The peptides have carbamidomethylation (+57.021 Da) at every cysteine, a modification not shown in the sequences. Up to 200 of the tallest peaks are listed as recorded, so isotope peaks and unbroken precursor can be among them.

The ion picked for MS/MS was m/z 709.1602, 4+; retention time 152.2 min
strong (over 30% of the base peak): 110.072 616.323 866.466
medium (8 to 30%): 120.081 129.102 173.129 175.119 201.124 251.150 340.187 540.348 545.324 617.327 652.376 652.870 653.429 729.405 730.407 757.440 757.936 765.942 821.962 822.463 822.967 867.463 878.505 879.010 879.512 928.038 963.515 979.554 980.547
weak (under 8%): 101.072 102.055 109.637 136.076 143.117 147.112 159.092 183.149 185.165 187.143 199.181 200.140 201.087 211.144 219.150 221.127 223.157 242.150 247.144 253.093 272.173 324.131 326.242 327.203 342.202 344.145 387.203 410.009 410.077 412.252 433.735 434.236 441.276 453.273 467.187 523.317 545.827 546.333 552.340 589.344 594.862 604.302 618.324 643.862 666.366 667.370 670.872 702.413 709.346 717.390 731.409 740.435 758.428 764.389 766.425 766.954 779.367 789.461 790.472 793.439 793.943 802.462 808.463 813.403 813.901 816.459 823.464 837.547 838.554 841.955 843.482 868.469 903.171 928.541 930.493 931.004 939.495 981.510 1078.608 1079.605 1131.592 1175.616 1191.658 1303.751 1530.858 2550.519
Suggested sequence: KAQLVIIAHDVDPLELVLHLPALCR
P(correct): 99%
Other contenders: none
Modifications: only the fixed ones | Molecular formula: C129H217N35O34S | Calculated monoisotopic mass: 2832.6048 Da | Precursor mass error: +2.4 ppm | Intensity explained: 69% | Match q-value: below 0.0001 | Source protein: 60S ribosomal protein L7a (DPMN_156138, A0A9D4J7A4) | Position in protein: 151-175 | Neutral mass: 2832.612 Da
Ion assignments:
616.323 y(5)+
110.072 immonium H
866.466 y(7)+
729.405 y(6)+
821.962 b(15)++
822.463 b(15)++ isotope
617.327 y(5)+ isotope
878.505 b(16)++
979.554 y(8)+
822.967 b(15)++ 2nd isotope
879.010 b(16)++ isotope
652.376 b(12)++
867.463 y(7)+ isotope
879.512 b(16)++ 2nd isotope
251.150 int LH
730.407 y(6)+ isotope
765.942 y(13)++
653.429 b(6)+
175.119 y(1)+
757.440 b(14)++
340.187 int PLE
545.324 b(10)++
928.038 b(17)++
757.936 b(14)++ isotope
540.348 b(5)+
223.157 int LH-CO
453.273 int PLEL
837.547 b(8)+
868.469 y(7)+ 2nd isotope
1078.608 y(9)+
666.366 y(17)+++
930.493 y(16)++
1303.751 b(12)+
211.144 int PL
200.140 b(2)+
242.150 int QL
731.409 y(6)+ 2nd isotope
823.464 b(15)++ 3rd isotope
434.236 y(7)++ isotope
545.827 b(10)++ isotope
183.149 int PL-CO
433.735 y(7)++
467.187 int HDVD
102.055 immonium E
441.276 b(4)+
928.541 b(17)++ isotope
326.242 int LVI
1530.858 y(13)+
643.862 b(12)-NH3++
594.862 b(11)++
702.413 b(19)+++
342.202 int ELV
1079.605 y(9)+ isotope
546.333 b(10)++ 2nd isotope
253.093 int HD
101.072 immonium Q
838.554 b(8)+ isotope
552.340 int PLELV
324.131 int AHD
523.317 b(5)-NH3+

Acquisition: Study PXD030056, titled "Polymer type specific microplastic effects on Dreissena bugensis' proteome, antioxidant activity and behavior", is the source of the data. Biological source: Dreissena rostriformis bugensis. Sample conditions: material: digestive gland. Protein cleavage by trypsin. Spectra were acquired on Q Exactive HF-X.